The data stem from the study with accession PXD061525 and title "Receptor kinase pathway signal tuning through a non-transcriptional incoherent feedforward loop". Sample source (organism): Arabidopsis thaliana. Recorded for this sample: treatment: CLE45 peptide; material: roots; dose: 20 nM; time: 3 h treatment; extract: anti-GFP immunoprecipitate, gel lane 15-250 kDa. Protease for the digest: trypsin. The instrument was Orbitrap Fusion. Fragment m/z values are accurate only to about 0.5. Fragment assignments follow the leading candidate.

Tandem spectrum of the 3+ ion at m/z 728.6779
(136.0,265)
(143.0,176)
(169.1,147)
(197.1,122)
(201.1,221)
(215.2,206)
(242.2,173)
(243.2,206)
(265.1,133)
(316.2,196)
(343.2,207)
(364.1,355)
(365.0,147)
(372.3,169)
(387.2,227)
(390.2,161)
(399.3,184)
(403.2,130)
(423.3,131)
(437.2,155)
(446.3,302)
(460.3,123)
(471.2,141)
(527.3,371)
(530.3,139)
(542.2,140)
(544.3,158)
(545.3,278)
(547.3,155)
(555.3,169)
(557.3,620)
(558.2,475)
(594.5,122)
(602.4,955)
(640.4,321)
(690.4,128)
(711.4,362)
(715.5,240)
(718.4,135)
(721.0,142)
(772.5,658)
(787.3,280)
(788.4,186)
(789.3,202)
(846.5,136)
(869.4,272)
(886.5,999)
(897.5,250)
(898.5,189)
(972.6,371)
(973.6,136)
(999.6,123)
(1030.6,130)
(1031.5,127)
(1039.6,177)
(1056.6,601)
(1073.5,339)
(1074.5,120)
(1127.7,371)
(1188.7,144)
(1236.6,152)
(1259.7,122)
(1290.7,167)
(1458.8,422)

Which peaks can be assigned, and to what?
ion	m/z
y3 +C(+57.02)GK	364.1
y4 +Y	527.3
y5 +L	640.4
y6 +F	787.3
y8 +GQ	972.6
y9 +T	1073.5
y10 +Y	1236.6
b2 +EL	243.2
b3 +F	390.2
b3-18	372.3
b4-18	471.2
b5-18	542.2
b10-18^2	547.3
b13-18^2	690.4
a2	215.2
immonium Y	136.0
y8 13C	973.6
y9 13C	1074.5

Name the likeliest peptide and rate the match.
ELFVAAEGMYTGQFLYC(+57.02)GK
P(correct): 99%

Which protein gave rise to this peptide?
Large ribosomal subunit protein uL2z (RPL8A, P46286), residues 74 to 92 (other genes whose proteins hold it: 1).

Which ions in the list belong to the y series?
y3, y4, y5, y6, y8, y9 and y10.

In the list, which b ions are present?
b2 and b3.

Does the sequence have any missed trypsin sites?
No, none.